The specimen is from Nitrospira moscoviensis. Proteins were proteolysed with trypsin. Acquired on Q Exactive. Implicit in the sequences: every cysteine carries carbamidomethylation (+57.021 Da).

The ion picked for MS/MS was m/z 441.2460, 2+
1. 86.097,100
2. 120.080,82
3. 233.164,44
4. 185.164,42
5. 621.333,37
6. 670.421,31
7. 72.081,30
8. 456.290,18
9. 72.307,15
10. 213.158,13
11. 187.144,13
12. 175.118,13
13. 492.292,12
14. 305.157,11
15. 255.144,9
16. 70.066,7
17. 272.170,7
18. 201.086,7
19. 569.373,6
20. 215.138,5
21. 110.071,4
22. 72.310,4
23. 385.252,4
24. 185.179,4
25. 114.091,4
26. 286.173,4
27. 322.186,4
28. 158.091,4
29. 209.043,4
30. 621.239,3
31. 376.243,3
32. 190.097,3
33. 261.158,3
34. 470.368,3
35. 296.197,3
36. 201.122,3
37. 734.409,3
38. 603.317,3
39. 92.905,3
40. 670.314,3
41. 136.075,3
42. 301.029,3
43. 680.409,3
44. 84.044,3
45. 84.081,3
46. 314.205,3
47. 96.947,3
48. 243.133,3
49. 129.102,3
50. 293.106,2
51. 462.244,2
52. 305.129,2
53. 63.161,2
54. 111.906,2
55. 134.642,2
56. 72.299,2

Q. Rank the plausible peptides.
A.
1. FIEAVFR	95%

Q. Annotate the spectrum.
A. 86.097: imm. L/I | 120.080: imm. F | 233.164: a2 | 621.333: y5 | 72.081: imm. V | 175.118: y1 | 492.292: y4 | 305.157: y2-NH3 | 201.086: int. EA | 215.138: int. IE-CO | 322.186: y2 | 158.091: y1-NH3 | 261.158: b2 | 734.409: y6 | 603.317: y5-H2O | 84.044: imm. E-H2O | 243.133: int. IE
Likely interfering peptide: LVTLALPR, 2+, precursor 441.79. Ions: 213.158: b2 | 272.170: y2 | 314.205: b3 | 385.252: y3 | 456.290: y4 | 569.373: y5 | 670.421: y6